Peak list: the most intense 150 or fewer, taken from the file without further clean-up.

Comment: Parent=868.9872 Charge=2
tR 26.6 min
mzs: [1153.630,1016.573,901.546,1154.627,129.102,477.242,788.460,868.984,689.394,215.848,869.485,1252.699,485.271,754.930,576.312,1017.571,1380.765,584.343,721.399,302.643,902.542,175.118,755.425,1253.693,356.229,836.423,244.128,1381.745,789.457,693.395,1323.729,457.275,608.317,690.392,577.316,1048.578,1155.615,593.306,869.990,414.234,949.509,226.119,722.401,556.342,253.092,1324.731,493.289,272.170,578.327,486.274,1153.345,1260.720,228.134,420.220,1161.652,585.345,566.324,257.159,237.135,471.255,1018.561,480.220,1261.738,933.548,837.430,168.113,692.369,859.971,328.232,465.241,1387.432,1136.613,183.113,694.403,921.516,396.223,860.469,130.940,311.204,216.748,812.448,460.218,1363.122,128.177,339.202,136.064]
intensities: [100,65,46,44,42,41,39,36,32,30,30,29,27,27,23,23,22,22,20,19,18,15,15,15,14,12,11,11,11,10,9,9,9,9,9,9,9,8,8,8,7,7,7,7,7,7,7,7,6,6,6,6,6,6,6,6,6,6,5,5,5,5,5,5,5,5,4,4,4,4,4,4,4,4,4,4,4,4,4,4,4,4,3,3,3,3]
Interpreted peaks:
| m/z | ion |
|---|---|
| 175.118 | y1 +R |
| 420.220 | y4 +GST |
| 477.242 | y5 +G |
| 576.312 | y6 +V |
| 689.394 | y7 +L |
| 788.460 | y8 +V |
| 901.546 | y9 +I |
| 1016.573 | y10 +D |
| 1153.630 | y11 +H |
| 1252.699 | y12 +V |
| 1323.729 | y13 +A |
| 1380.765 | y14 +G |
| 754.930 | y15(2+) +K |
| 812.448 | y16(2+) +D |
| 414.234 | b4 |
| 485.271 | b5 +A |
| 584.343 | b6 +V |
| 721.399 | b7 +H |
| 836.423 | b8 +D |
| 949.509 | b9 +I |
| 1048.578 | b10 +V |
| 1161.652 | b11 +L |
| 1260.720 | b12 +V |
| 460.218 | y5-17 |
| 1136.613 | y11-17 |
| 339.202 | b3-18 |
| 396.223 | b4-18 |
| 566.324 | b6-18 |
| 457.275 | a5 |
| 556.342 | a6 |
| 921.516 | a9 |
| 859.971 | parent-18(2+) |
| 868.984 | parent(2+) |
| 228.134 | int(GAV) |
| 237.135 | int(VH) |
| 244.128 | int(DK) |
| 253.092 | int(HD) |
| 257.159 | int(KGA) |
| 356.229 | int(KGAV) |
| 486.274 | b5 13C |
| 577.316 | y6 13C |
| 585.345 | b6 13C |
| 690.392 | y7 13C |
| 722.401 | b7 13C |
| 789.457 | y8 13C |
| 837.430 | b8 13C |
| 860.469 | parent-18(2+) 13C |
| 869.485 | parent(2+) 13C |
| 869.990 | parent(2+) 13C2 |
| 902.542 | y9 13C |
| 1017.571 | y10 13C |
| 1154.627 | y11 13C |
| 1253.693 | y12 13C |
| 1324.731 | y13 13C |
ID: LDKGAVHDIVLVGGSTR, secure
Mods: none | Calculated mass: 1735.9581 Da | Mass error: +1.0 ppm | Matched intensity: 78% | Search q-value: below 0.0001 | Protein match: Heat shock 70 kDa protein 4 (EmuJ_001085400, A0A068YEZ5) | Taxon: Echinococcus multilocularis

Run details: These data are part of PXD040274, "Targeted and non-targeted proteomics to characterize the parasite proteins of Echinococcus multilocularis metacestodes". This one is from Echinococcus multilocularis. Sample conditions: material: metacestode vesicle tissue; method: nanoLC C18, Q Exactive, data-dependent label-free. Protease used: trypsin. The experiment used HCD for fragmentation.